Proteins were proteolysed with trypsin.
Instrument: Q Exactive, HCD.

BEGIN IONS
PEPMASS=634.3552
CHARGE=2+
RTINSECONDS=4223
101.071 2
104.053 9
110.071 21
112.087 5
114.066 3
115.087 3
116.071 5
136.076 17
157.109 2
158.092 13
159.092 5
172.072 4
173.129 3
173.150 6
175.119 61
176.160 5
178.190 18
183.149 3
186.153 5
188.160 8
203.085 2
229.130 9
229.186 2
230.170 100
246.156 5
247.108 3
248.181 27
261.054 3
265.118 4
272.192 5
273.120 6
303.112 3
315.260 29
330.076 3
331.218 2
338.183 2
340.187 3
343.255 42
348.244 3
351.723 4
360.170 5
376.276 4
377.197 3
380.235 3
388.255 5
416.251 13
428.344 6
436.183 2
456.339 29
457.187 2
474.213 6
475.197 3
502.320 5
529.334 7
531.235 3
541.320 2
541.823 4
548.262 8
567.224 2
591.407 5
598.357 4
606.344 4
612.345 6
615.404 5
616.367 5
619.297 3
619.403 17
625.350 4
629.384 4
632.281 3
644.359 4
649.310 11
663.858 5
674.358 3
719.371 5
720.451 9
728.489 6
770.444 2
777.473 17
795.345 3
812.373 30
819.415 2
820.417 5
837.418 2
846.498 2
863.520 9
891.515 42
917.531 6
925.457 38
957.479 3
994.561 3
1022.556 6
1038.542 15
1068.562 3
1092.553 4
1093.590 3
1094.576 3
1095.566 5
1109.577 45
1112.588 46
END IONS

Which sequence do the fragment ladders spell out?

Since the precursor at m/z 634.3552 has charge 2+, its neutral mass is 1266.696 Da.

The y series goes from the C-terminus, and its starting value is water plus a proton (19.018):
y1 175.119: +156.101 = R
y2 246.156: +71.037 = A
y3 377.197: +131.041 = M
y5 548.262: +171.065 = a mass that would fit G + N
y6 649.310: +101.048 = T
y7 812.373: +163.063 = Y
y8 925.457: +113.084 = L/I
Last y -> MH+ (whole peptide): 342.25 = L/I with the terminal +229.16

b ladder, starting at 1.007 for a proton, read from the N-terminus:
b1 343.255: +342.248 = L/I with the terminal +229.16
b2 456.339: +113.084 = L/I
b3 619.403: +163.064 = Y
b4 720.451: +101.048 = T
b5 777.473: +57.022 = G
b6 891.515: +114.042 = N
b7 1022.556: +131.041 = M
b8 1093.590: +71.034 = A
Mass difference, last b ion to MH+ minus H2O: 156.10 = R

Answer: the peptide is [TMT6plex]-LIYTGNMAR, with calculated mass 1266.696 Da. The ladders do not distinguish L from I.

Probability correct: 99%
Fragment ions:
175.12 → y1
246.16 → y2
377.20 → y3
548.26 → y5
649.31 → y6
812.37 → y7
925.46 → y8
343.26 → b1
456.34 → b2
619.40 → b3
720.45 → b4
777.47 → b5
891.52 → b6
1022.56 → b7
1093.59 → b8
157.11 → y1-H2O
158.09 → y1-NH3
229.13 → y2-NH3
360.17 → y3-NH3
474.21 → y4-NH3
531.24 → y5-NH3
632.28 → y6-NH3
795.35 → y7-NH3
315.26 → a1
428.34 → a2
591.41 → a3
863.52 → a6
994.56 → a7
625.35 → precursor-H2O++
172.07 → internal GN
203.09 → internal MA
247.11 → internal YT-H2O
265.12 → internal YT
273.12 → internal TGN
303.11 → internal GNM
436.18 → internal YTGN
104.05 → immonium M
112.09 → immonium R-NH3
136.08 → immonium Y
230.17 → intact tag